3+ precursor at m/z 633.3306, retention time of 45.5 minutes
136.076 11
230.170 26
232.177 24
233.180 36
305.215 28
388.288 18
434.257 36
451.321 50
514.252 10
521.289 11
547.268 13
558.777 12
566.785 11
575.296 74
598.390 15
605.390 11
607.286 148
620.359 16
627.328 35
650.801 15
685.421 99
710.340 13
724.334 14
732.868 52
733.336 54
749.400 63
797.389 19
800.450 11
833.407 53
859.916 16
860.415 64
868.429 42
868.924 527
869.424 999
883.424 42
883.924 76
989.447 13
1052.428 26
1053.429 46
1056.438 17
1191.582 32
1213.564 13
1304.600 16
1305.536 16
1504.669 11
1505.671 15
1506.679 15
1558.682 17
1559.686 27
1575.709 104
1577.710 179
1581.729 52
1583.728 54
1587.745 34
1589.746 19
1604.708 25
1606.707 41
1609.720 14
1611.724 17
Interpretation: [TMTpro]-ESVEQQADSFK[TMTpro] with a sodium ion in place of a proton (+21.982 Da); the site is not settled (confidence 0.90)
Precursor neutral mass: 1896.970 Da
Annotated peaks: 451.321 (y1+) | 598.390 (y2+) | 685.421 (y3+) | 575.296 (y7++) | 732.868 (y10++) | 434.257 (b1+) | 521.289 (b2+) | 620.359 (b3+) | 749.400 (b4+) | 1213.564 (b8+) | 566.785 (y7-NH3++) | 627.328 (prec-H2O+++) | 305.215 (cleaved tag)

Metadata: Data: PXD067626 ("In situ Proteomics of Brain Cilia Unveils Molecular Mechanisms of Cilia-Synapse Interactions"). Source species: Mus musculus. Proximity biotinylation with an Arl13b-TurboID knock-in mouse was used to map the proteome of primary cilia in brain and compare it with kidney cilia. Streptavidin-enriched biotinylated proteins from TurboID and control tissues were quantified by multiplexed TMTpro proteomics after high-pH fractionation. The sample: extract: streptavidin-enriched biotinylated proteins; fraction: fraction 3. Proteins were proteolysed with trypsin. Peptides were fragmented with HCD.